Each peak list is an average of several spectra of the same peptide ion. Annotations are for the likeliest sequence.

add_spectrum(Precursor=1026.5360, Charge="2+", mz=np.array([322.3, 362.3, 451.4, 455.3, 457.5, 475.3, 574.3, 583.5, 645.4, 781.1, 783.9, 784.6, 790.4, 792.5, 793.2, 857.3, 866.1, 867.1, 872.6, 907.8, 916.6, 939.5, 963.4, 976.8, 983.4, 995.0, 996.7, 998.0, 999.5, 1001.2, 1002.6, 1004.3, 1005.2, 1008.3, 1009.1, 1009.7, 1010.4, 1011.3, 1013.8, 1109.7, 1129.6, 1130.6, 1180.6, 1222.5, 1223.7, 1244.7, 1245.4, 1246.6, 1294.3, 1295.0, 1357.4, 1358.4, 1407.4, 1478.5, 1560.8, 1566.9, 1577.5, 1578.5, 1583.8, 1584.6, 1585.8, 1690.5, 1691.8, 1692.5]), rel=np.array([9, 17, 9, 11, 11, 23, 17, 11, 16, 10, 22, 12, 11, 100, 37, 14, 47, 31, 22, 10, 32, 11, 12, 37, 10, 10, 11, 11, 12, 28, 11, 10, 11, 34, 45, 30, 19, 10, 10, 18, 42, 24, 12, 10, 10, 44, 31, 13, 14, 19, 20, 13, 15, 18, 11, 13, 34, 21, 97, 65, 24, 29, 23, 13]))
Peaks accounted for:
362.3: y3
475.3: y4
574.3: y5
645.4: y6
872.6: y8
1129.6: y10
1244.7: y11
1583.8: y14
792.5: y14(2+)
866.1: y15(2+)
916.6: y16(2+)
998.0: y17(2+)
322.3: b3
1180.6: b10
1478.5: b13
1577.5: b14
983.4: y9-H2O
790.4: b7-H2O
1560.8: b14-NH3
1130.6: y10 isotope
1578.5: b14 isotope
Peptide: GYTFPEIDKENLAVLSQK
Reliability: confident
Next best: none close
PTMs: none | Elemental formula: C93H146N22O30 | Monoisotopic mass: 2051.0575 Da | Intensity explained: 43% | Cleavages seen: 11 of 17

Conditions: The analysed material came from Schizosaccharomyces pombe. Fragmentation was done with CID. Fragment tolerance: 0.5 m/z.